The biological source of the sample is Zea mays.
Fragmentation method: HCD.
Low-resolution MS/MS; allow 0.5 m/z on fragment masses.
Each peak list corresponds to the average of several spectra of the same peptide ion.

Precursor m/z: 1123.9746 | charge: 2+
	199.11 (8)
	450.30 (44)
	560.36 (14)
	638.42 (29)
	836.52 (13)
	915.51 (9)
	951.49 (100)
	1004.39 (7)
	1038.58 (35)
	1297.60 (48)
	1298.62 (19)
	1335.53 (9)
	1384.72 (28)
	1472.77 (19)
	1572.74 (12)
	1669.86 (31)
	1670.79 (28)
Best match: LFDDSPTSSGDSSPESSTN[Deamidated]STK
P(correct): 90%
PTMs: deamidation on N19 | Calculated monoisotopic mass: 2245.9346 Da | Cleavages seen: 8 of 21 | Stretches of unproven order: L1-S5, T7-S8, G10-S12, P14-S16, S17-T18, N19-K22
Interpreted peaks:
	199.11 (8) <none>
	450.30 (44) <y4>
	560.36 (14) <b5-H2O>
	638.42 (29) <y6>
	836.52 (13) <y8-H2O>
	915.51 (9) <none>
	951.49 (100) <y9>
	1004.39 (7) <none>
	1038.58 (35) <y10>
	1297.60 (48) <y13>
	1298.62 (19) <y13 iso1>
	1335.53 (9) <none>
	1384.72 (28) <y14>
	1472.77 (19) <none>
	1572.74 (12) <y16>
	1669.86 (31) <y17>
	1670.79 (28) <y17 iso1>